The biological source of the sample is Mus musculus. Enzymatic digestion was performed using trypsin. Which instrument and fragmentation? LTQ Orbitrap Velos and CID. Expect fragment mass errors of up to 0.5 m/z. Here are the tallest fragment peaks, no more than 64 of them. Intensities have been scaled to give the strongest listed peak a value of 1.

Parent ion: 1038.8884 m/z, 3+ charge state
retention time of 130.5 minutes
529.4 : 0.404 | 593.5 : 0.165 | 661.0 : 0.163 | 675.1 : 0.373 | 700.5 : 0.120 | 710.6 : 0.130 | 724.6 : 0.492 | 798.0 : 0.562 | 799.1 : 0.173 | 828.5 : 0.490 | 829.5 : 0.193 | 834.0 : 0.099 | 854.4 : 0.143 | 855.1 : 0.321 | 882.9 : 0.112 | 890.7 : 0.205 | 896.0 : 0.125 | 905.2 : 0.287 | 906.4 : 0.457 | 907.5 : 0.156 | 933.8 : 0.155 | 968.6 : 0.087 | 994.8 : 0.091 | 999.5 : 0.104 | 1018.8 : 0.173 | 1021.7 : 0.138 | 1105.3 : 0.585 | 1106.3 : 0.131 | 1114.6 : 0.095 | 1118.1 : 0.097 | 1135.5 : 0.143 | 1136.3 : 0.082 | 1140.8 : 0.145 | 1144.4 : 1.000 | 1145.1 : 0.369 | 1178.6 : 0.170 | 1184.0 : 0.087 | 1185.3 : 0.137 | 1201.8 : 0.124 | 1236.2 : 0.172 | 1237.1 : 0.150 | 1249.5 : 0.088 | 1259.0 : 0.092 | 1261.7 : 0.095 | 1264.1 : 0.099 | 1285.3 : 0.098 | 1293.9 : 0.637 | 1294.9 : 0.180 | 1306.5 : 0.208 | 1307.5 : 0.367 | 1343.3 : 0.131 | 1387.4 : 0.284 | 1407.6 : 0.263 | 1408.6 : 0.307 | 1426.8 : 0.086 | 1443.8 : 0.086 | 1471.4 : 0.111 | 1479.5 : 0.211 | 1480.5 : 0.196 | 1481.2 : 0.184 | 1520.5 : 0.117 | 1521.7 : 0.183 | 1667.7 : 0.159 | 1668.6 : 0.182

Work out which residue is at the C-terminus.
R, arginine.

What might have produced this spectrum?
[TMT6plex]-IADIADK[TMT6plex]YVFITGC[Nethylmaleimide]DTGFGNLAAR
Certainty: high
Alternatives: none in contention

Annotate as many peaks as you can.
y(18)++ 1144.4
y(21)++ 1293.9
b(15)++ 1105.3
b(10)++ 798.0
b(9)++ 724.6
b(6) 828.5
y(9) 906.4
b(3) 529.4
b(8)++ 675.1
b(12)++ 905.2
y(13) 1407.6
y(12) 1306.5
b(6) isotope 829.5
y(15) isotope 1668.6
b(7)++ 593.5
y(15) 1667.7
y(9) isotope 907.5
b(13)++ 933.8
b(11)++ 854.4
y(10) 1021.7
b(20)++ 1343.3
y(19)++ 1201.8
y(14) 1520.5
y(11) 1249.5
b(17)++ 1184.0